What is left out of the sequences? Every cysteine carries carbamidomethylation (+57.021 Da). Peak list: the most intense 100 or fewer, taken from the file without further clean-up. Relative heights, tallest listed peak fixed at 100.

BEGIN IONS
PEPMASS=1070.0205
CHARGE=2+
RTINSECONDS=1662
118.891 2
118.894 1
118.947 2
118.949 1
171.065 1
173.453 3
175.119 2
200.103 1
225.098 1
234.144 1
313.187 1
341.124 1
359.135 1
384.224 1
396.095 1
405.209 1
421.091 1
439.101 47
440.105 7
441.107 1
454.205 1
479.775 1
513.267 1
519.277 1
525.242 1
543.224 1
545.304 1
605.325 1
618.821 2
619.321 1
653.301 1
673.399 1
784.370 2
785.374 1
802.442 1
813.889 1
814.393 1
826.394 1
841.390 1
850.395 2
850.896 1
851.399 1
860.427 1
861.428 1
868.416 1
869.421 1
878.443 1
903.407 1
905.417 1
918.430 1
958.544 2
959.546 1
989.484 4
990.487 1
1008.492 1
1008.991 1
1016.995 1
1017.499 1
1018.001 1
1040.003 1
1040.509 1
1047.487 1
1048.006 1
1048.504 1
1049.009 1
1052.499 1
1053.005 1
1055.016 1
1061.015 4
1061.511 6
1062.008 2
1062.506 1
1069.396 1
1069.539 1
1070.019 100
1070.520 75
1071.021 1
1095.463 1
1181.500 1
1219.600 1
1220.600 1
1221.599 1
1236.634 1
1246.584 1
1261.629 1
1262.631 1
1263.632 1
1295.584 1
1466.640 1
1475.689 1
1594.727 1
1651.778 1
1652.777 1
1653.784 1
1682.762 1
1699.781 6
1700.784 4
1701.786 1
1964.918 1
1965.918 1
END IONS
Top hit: AQIAETSSDYDREKLQER
Confidence: 90%
PTMs: none | Chemical formula: C88H143N27O35 | Theoretical neutral mass: 2138.0240 Da | Precursor error: +1.1 ppm | Bond coverage: 10 of 17 | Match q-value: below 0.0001 | Residues whose order the peaks leave open: A1-Q2, T6-D9, Y10-D11, L15-E17
Peak labels:
175.119 → y1+
200.103 → b2+
313.187 → b3+
384.224 → b4+
513.267 → b5+
545.304 → y4+
618.821 → y9++
619.321 → y9++ M+1
673.399 → y5+
802.442 → y6+
813.889 → y13++
814.393 → y13++ M+1
903.407 → b9+
905.417 → y15-NH3++
958.544 → y7+
959.546 → y7+ M+1
1061.015 → prec-H2O++
1061.511 → prec-NH3++
1062.008 → prec-NH3++ M+1
1062.506 → prec-NH3++ M+2
1070.019 → prec++
1070.520 → prec++ M+1
1071.021 → prec++ M+2
1181.500 → b11+
1219.600 → y9-NH3+
1220.600 → y9-NH3+ M+1
1221.599 → y9-NH3+ M+2
1236.634 → y9+
1466.640 → b13+
1594.727 → b14+
1964.918 → b17+
1965.918 → b17+ M+1

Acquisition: The study's record names Sulfurospirillum multivorans and Sulfurospirillum cavolei NBRC 109482. Conditions of this sample: material: cells; extract: crude extract, short SDS gel cleanup. The proteins were cleaved with trypsin. MS2 spectra: HCD, acquired on Orbitrap Fusion.